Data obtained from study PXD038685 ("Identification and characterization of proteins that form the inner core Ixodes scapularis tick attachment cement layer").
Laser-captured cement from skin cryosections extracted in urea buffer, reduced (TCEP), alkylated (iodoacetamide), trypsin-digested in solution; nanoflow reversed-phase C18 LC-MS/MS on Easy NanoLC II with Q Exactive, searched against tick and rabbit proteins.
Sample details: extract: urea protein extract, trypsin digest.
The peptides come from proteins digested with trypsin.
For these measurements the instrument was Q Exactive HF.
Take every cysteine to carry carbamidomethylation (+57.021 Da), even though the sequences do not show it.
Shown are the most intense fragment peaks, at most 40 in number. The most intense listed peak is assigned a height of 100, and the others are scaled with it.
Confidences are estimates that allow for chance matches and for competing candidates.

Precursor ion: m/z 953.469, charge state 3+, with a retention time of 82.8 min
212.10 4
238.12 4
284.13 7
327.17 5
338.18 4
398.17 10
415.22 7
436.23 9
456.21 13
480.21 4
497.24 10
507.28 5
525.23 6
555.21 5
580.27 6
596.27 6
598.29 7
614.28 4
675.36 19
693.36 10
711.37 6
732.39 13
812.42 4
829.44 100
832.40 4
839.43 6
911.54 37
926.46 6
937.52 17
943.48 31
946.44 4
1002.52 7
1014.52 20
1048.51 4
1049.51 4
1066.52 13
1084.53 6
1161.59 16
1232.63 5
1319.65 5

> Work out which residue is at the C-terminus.
Arginine, i.e. R.

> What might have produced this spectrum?
NPADVTIQSSAPTGAESAFANPGPAAGGFR (confidence 0.99)

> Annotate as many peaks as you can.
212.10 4 b2
238.12 4 ?
284.13 7 internal PAD
327.17 5 internal APTG
338.18 4 y7 2+
398.17 10 b4
415.22 7 y9 2+
436.23 9 y4
456.21 13 internal PTGAE
480.21 4 b5-NH3
497.24 10 b5
507.28 5 ?
525.23 6 ?
555.21 5 ?
580.27 6 b6-H2O
596.27 6 ?
598.29 7 b6
614.28 4 ?
675.36 19 y7
693.36 10 b7-H2O
711.37 6 b7
732.39 13 y8
812.42 4 y9-NH3
829.44 100 y9
832.40 4 ?
839.43 6 b8
911.54 37 ?
926.46 6 b9
937.52 17 ?
943.48 31 y10
946.44 4 ?
1002.52 7 ?
1014.52 20 y11
1048.51 4 ?
1049.51 4 ?
1066.52 13 b11-H2O
1084.53 6 b11
1161.59 16 y12
1232.63 5 y13
1319.65 5 y14

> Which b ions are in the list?
b2, b4, b5, b6, b7, b8, b9 and b11.

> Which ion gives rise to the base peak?
Ion: y9. m/z: 829.44. Corresponds to the last 9 residues (PGPAAGGFR), charge 1+.

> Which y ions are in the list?
y4, y7, y8, y9, y10, y11, y12, y13 and y14.

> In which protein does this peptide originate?
Cuticular protein, putative (IscW_ISCW008453, B7PRE3, Ixodes scapularis), residues 84 to 113.